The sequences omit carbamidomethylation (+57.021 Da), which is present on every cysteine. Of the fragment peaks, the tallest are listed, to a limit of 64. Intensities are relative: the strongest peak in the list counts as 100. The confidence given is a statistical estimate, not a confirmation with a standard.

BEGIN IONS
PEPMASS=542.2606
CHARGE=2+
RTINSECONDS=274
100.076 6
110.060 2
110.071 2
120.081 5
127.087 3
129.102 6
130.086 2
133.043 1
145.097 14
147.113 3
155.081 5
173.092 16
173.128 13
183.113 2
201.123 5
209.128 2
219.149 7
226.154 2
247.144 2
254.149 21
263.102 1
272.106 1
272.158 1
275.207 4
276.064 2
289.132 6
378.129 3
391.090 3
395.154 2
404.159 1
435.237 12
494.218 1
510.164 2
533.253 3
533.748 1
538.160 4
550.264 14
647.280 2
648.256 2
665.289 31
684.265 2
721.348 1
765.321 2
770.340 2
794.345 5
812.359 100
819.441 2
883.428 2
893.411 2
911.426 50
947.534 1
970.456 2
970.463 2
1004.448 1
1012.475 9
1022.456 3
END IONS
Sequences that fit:
1. ATVFDDCKK [almost certain, 99%]
Formula: C46H74N12O16S; Share of listed intensity explained: 89%; Bonds covered: 8 of 8; Stretches of unproven order: none
Peak identities:
y1+	147.113
y2+	275.207
y3+	435.237
y4+	550.264
y5+	665.289
y6+	812.359
y7+	911.426
y8+	1012.475
b2+	173.092
b3+	272.158
y1-H2O+	129.102
y1-NH3+	130.086
y5-H2O+	647.280
y6-H2O+	794.345
y7-H2O+	893.411
b2-H2O+	155.081
b3-H2O+	254.149
a2+	145.097
parent-H2O++	533.253
parent-NH3++	533.748
internal TV-CO	173.128
internal TV-H2O	183.113
internal TV	201.123
internal VF-CO	219.149
internal VF	247.144
internal FD	263.102
internal DC	276.064
internal CK	289.132
internal FDD	378.129
internal DDC	391.090
internal DCK	404.159
internal FDDC	538.160
immonium F	120.081
immonium C(cam)	133.043

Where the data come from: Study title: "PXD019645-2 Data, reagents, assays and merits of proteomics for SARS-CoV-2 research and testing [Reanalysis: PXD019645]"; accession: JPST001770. The peptides result from digestion with trypsin. The peptides were measured on Orbitrap Fusion Lumos.